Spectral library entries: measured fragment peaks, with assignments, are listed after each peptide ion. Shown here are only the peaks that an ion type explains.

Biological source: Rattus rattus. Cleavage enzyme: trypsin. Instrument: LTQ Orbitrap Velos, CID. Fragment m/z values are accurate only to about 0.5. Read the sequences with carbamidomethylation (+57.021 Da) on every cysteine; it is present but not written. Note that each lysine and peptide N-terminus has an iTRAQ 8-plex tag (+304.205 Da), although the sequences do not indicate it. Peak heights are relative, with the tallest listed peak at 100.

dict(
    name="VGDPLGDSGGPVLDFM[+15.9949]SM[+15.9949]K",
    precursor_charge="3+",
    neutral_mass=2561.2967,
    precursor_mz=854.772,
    productMz=np.array([404.4, 434.4, 451.4, 576.4, 577.4, 685.5, 786.6, 787.5, 958.6, 959.8, 979.6, 980.5, 1045.7, 1047.7, 1076.6, 1094.5, 1095.7, 1102.7, 1159.6, 1207.8, 1355.8, 1356.7]),
    y=np.array([57, 40, 41, 96, 16, 76, 38, 14, 57, 14, 34, 14, 28, 13, 14, 100, 51, 22, 53, 22, 20, 14]),
    ion=["b1", "y1-17", "y1", "b3", "b3 iso1", "y3", "b5", "b5 iso1", "b7", "b7 iso1", "y5", "y5 iso1", "b8", "b18-18^2", "y6-18", "y6", "y6 iso1", "b9", "b10", "y7", "b12", "b12 iso1"]
)
Reliability: near certain

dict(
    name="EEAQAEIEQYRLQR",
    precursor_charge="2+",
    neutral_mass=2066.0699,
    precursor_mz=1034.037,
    productMz=np.array([416.3, 434.3, 535.4, 563.3, 634.4, 753.2, 762.4, 763.5, 817.8, 833.5, 846.6, 863.5, 864.6, 962.5, 963.5, 975.6, 1075.6, 1088.6, 1105.6, 1106.6, 1204.6, 1205.6, 1305.6, 1332.7, 1477.8, 1487.8, 1504.7, 1505.8, 1651.7, 1893.1, 1894.0]),
    y=np.array([14, 42, 12, 63, 28, 34, 64, 23, 54, 45, 24, 47, 19, 100, 28, 23, 26, 19, 37, 24, 55, 26, 16, 13, 18, 15, 26, 15, 12, 21, 21]),
    ion=["y3", "b1", "a2", "b2", "b3", "y12^2", "b4", "b4 iso1", "y13^2", "b5", "y6-17", "y6", "y6 iso1", "b6", "b6 iso1", "y7-17", "b7", "y8-17", "y8", "y8 iso1", "b8", "b8 iso1", "y10", "b9", "b10-18", "y12-17", "y12", "y12 iso1", "b11", "b13", "b13 iso1"]
)
Reliability: near certain

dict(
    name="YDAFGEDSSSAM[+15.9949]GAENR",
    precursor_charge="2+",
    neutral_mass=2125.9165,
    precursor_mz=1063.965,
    productMz=np.array([468.4, 546.2, 583.3, 584.4, 654.4, 773.5, 801.6, 858.6, 987.6, 988.6, 1025.5, 1026.6, 1102.6, 1103.6, 1140.5, 1189.6, 1326.6, 1327.6, 1473.8, 1544.7, 1545.7, 1642.7, 1659.9, 1838.9]),
    y=np.array([19, 8, 100, 8, 15, 5, 10, 5, 21, 13, 51, 17, 53, 33, 13, 9, 23, 11, 6, 33, 32, 5, 17, 9]),
    ion=["b1", "y5", "b2", "b2 iso1", "b3", "a4", "b4", "b5", "b6", "b6 iso1", "y10", "y10 iso1", "b7", "b7 iso1", "y11", "b8", "y13", "y13 iso1", "y14", "y15", "y15 iso1", "y16-17", "y16", "b15"]
)
Reliability: near certain

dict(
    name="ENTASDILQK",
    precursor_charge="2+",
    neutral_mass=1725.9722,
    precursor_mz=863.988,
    productMz=np.array([434.3, 451.4, 548.4, 549.4, 562.4, 579.5, 631.4, 649.5, 692.5, 720.5, 789.6, 805.7, 922.6, 923.5, 1007.7, 1008.7, 1035.6, 1036.6, 1078.7, 1079.8, 1130.7, 1148.7, 1149.7, 1179.7, 1276.7, 1277.8, 1293.8, 1294.7]),
    y=np.array([40, 67, 53, 12, 18, 13, 12, 21, 34, 25, 15, 65, 100, 35, 33, 12, 48, 15, 23, 14, 15, 35, 22, 16, 52, 35, 51, 28]),
    ion=["b1", "y1", "b2", "b2 iso1", "y2-17", "y2", "b3-18", "b3", "y3", "b4", "b5-18", "y4", "b6", "b6 iso1", "y6", "y6 iso1", "b7", "b7 iso1", "y7", "y7 iso1", "b8-18", "b8", "b8 iso1", "y8", "b9", "b9 iso1", "y9", "y9 iso1"]
)
Reliability: near certain